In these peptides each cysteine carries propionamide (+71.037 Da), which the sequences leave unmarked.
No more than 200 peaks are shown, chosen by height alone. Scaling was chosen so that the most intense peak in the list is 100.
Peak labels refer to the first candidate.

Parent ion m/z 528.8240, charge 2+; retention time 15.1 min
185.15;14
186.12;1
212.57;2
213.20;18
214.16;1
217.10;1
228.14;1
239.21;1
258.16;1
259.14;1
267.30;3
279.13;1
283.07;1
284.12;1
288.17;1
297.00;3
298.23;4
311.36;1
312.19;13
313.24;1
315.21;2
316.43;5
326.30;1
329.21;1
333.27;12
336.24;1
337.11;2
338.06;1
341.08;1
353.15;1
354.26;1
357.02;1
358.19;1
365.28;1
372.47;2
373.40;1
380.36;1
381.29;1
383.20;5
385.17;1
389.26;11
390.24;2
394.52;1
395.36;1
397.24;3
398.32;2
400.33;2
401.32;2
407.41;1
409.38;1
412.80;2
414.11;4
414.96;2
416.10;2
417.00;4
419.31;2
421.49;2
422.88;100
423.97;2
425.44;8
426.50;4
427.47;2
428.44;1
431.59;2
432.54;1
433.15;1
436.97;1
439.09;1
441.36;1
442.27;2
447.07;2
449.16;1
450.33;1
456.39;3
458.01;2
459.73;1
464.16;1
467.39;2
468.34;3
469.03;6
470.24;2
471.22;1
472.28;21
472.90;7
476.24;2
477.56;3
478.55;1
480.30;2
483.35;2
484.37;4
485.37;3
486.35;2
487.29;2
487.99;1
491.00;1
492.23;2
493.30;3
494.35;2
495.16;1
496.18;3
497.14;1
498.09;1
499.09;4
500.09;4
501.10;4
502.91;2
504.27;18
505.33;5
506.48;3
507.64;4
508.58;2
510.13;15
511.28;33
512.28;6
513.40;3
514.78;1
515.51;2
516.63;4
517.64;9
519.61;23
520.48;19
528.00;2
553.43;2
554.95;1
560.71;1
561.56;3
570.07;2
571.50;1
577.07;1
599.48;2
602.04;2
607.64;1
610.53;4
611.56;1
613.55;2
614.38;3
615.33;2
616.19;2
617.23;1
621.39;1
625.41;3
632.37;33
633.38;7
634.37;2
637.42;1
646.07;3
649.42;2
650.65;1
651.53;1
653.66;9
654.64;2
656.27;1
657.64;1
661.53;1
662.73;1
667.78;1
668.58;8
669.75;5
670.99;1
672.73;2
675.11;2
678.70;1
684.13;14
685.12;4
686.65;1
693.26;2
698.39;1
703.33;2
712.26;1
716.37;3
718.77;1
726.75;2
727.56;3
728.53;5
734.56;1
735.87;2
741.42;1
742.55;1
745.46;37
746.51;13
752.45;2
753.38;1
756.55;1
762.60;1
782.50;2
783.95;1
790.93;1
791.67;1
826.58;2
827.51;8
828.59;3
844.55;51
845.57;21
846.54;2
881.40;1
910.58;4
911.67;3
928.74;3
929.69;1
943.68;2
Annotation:
- 389.26: y3
- 504.27: y4
- 632.37: y5
- 745.46: y6
- 844.55: y7
- 422.88: y7++
- 472.28: y8++
- 213.20: b2
- 312.19: b3
- 425.44: b4
- 668.58: b6
- 782.50: b7
- 910.58: b8
- 487.29: y4-NH3
- 614.38: y5-H2O
- 826.58: y7-H2O
- 827.51: y7-NH3
- 185.15: a2
- 519.61: p-H2O++
- 390.24: y3 13C
- 505.33: y4 13C
- 633.38: y5 13C
- 669.75: b6 13C
- 746.51: y6 13C
- 828.59: y7-NH3 13C
- 845.57: y7 13C
- 911.67: b8 13C
ID: IVVIKDNQK
Probability correct: 0.99
Mods: none | Elemental formula: C47H85N13O14 | Precursor error: -0.4 ppm | Stretches of unproven order: none

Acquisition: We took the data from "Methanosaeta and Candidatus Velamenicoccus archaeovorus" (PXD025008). The sample: run type: fraction series; organism: Methanosaeta and Candidatus Velamenicoccus archaeovorus (enrichment culture); material: cells; medium: methanogenic medium with limonene as carbon source; extract: 10 000 S pellet (10kS cells); fraction: gel slice 10. Protease for the digest: trypsin. The spectra come from LTQ Orbitrap Velos, and fragmentation was by CID. MS2 resolution: low (0.5 m/z tolerance).